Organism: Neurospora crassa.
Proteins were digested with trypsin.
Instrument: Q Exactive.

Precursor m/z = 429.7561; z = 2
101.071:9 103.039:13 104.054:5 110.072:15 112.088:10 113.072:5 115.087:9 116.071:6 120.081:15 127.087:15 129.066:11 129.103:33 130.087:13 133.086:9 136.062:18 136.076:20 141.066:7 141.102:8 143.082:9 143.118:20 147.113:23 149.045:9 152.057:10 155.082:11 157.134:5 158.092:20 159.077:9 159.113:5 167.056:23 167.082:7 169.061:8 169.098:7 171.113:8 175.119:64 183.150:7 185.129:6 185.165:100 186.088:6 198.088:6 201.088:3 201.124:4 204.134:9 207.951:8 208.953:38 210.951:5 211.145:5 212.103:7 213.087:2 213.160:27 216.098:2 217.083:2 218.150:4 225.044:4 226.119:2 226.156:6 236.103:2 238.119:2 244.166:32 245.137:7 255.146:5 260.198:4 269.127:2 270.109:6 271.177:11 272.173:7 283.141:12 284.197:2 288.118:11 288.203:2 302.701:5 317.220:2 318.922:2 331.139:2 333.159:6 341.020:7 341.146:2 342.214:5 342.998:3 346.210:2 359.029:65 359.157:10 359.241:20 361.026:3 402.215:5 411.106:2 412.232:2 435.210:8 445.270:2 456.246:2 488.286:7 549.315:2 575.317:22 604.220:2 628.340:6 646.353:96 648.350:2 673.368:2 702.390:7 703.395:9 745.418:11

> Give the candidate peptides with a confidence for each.
1. LVASEALR: 0.99

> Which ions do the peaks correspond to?
112.088: Imm-R-NH3
158.092: y1-NH3
175.119: y1
185.165: a2
213.160: b2
270.109: internal ASE-H2O
271.177: y2-NH3
284.197: b3
288.118: internal ASE
288.203: y2
342.214: y3-NH3
359.157: internal ASEA
359.241: y3
488.286: y4
575.317: y5
628.340: y6-H2O
646.353: y6
745.418: y7

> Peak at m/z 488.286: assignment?
m/z 488.286 represents y4, namely the last 4 residues (EALR), charge 1+.